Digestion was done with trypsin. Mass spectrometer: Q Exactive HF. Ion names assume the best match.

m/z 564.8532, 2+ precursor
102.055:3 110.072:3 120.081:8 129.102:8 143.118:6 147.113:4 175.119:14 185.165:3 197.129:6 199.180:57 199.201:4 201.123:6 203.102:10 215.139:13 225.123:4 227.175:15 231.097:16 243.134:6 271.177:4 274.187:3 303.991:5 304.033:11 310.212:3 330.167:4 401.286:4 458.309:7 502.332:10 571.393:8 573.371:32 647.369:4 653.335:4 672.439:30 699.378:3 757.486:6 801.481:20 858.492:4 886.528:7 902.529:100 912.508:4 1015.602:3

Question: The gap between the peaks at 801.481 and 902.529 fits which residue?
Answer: The spacing comes out at 101.048. That corresponds to threonine (T), residue mass 101.048.

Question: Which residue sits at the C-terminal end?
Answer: R = arginine.

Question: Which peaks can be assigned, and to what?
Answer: 102.06 immonium E | 175.12 y1 | 197.13 internal-IT-H2O | 199.18 a2 | 203.10 internal-TE-CO | 215.14 internal-IT | 227.18 b2 | 231.10 internal-TE | 271.18 y2-NH3 | 310.21 b3-H2O | 330.17 internal-TEV | 401.29 y3 | 502.33 y4 | 573.37 y5 | 672.44 y6 | 801.48 y7 | 902.53 y8

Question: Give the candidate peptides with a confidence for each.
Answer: LITEVATLLR (confidence 0.99)

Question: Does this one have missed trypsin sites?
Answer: No missed cleavages.

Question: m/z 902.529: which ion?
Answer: The signal at m/z 902.529 is annotated y8: the last 8 residues (TEVATLLR), charge 1+.